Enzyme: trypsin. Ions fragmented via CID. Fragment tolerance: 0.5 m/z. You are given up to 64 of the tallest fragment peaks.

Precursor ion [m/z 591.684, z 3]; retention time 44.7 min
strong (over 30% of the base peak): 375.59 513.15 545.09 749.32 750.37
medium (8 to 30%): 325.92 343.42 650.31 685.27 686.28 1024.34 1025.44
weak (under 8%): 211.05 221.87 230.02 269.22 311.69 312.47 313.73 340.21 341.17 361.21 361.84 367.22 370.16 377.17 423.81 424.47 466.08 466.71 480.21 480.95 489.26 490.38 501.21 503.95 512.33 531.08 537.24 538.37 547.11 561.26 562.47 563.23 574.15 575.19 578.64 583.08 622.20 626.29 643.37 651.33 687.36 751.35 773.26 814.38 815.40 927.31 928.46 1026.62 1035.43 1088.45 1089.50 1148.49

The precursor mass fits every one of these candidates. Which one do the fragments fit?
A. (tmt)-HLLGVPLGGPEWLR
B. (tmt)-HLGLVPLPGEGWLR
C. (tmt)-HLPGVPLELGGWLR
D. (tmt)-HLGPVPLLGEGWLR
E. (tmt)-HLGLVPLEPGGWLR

Candidate E. The matched b and y ions number 13 for A, 16 for B, 6 for C, 7 for D and 20 for E.

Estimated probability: 99%
Labelled peaks: b3 2+ (269.22), b4 2+ (325.92), y6 2+ (343.42), b5 2+ (375.59), b6 2+ (423.81), y4-H2O or y9 2+ (513.15), y4 (531.08), b3 (537.24), b8 2+ (545.09), y10 2+ (562.47), b4 or b11 2+ (650.31), y6 (685.27), b5 (749.32), y7 (814.38), y9 (1024.34)